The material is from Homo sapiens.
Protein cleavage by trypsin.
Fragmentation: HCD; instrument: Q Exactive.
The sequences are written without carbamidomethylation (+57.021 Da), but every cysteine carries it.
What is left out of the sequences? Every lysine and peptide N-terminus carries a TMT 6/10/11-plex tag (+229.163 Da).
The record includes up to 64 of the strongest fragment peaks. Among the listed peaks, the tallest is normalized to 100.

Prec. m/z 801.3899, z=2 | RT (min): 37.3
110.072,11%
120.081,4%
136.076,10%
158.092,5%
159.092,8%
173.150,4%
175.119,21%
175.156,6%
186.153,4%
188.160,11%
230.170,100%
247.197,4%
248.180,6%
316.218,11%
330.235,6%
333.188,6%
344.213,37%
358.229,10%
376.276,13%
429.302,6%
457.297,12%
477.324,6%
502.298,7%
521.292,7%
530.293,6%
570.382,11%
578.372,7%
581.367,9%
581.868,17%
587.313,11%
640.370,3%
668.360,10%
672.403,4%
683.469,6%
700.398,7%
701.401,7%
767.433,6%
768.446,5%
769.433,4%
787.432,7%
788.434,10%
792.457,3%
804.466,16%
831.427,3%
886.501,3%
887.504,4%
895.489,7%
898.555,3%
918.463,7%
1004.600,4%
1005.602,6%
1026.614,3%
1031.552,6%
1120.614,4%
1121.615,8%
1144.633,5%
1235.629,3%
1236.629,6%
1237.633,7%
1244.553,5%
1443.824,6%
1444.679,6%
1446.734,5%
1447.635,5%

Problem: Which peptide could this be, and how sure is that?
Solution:
1. QYFVQWCADR: 0.99

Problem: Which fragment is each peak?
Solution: 120.081 -> Imm-F, 136.076 -> Imm-Y, 158.092 -> y1-NH3, 159.092 -> Imm-W, 175.119 -> y1, 230.170 -> cleaved tag, 330.235 -> a1, 358.229 -> b1, 521.292 -> b2, 640.370 -> a3, 668.360 -> b3, 767.433 -> b4, 895.489 -> b5, 1244.553 -> y9
Looks chimeric with: NLLLSGAQLEASR [z=2] - 333.188 -> y3, 457.297 -> b2, 570.382 -> b3, 683.469 -> b4, 831.427 -> y8, 898.555 -> b7, 918.463 -> y9, 1026.614 -> b8, 1031.552 -> y10, 1144.633 -> y11